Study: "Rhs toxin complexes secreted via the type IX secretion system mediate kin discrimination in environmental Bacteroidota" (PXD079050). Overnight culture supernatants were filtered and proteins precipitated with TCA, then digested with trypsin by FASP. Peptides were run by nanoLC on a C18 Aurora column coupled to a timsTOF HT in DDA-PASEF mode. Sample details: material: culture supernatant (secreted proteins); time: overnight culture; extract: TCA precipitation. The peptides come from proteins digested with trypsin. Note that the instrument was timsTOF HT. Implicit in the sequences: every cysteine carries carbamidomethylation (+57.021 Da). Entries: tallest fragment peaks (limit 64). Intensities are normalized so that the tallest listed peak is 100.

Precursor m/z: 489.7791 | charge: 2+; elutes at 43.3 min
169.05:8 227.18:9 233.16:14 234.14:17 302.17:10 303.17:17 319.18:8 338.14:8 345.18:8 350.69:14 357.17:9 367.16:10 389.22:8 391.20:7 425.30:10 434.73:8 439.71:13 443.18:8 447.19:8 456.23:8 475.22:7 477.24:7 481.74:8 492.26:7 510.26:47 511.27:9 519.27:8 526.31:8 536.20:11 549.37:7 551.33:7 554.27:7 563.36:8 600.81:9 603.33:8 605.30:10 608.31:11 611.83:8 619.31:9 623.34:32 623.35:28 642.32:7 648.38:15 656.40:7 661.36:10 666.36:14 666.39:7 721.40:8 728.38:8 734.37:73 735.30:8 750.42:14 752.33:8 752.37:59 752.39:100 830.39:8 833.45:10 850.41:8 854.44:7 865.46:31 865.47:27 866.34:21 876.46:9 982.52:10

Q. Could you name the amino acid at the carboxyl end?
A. Lysine, written K.

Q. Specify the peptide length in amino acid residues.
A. It has 8 residues.

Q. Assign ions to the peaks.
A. 752.39 (y6); 734.37 (y6-H2O); 510.26 (y4); 623.34 (y5); 865.47 (y7); 303.17 (y5-H2O++); 227.18 (b2); 345.18 (y3-H2O)

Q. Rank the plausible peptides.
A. LLEIFESK (probable, 95%)

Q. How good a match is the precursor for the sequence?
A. A theoretical m/z of 489.7790 puts the error at +0.3 ppm.

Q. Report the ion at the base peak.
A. What appears at m/z 752.39 is y6, namely the last 6 residues (EIFESK), charge 1+.